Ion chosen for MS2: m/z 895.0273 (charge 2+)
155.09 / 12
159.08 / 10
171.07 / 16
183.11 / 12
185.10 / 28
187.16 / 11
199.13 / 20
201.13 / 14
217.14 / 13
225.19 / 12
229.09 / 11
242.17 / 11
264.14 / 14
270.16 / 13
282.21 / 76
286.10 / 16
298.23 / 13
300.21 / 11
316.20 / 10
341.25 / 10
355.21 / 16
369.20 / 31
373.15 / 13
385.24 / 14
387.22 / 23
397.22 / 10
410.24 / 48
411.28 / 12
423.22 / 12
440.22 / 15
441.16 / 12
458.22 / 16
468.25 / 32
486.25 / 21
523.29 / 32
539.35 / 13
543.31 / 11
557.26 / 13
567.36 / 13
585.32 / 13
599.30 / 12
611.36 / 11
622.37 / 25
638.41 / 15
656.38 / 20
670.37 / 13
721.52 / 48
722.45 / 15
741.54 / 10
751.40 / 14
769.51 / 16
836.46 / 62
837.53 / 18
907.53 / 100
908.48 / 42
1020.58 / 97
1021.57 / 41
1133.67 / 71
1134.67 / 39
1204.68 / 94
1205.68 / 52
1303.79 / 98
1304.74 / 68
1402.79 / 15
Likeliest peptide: GLDTVVALLADVVLQPR[+10.0083]
P(correct): 0.99
Mods: a heavy SILAC label on R17 | Mass error: +0.9 ppm | Observed mass: 1788.040 Da | Residues the ladder does not order: G1-L2
Peak assignments: y1 = 185.10; y2 = 282.21; y3 = 410.24; y4 = 523.29; y5 = 622.37; y6 = 721.52; y7 = 836.46; y8 = 907.53; y9 = 1020.58; y10 = 1133.67; y11 = 1204.68; y12 = 1303.79; y13 = 1402.79; b2 = 171.07; b3 = 286.10; b4 = 387.22; b5 = 486.25; b6 = 585.32; b7 = 656.38; b8 = 769.51; y2-H2O = 264.14; b4-H2O = 369.20; b5-H2O = 468.25; b7-H2O = 638.41; b8-H2O = 751.40; a5 = 458.22; a6 = 557.26; b6-H2O or y10++ = 567.36; y3 M+1 = 411.28; y6 M+1 = 722.45; y7 M+1 = 837.53; y8 M+1 = 908.48; y9 M+1 = 1021.57; y10 M+1 = 1134.67; y11 M+1 = 1205.68; y12 M+1 = 1304.74

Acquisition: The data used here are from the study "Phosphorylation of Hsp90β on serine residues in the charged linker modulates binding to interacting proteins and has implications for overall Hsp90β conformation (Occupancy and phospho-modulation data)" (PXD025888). The sample comes from Homo sapiens. Tandem mass spectra were obtained on Orbitrap Fusion. The fragment scans are low resolution (about ±0.5 m/z).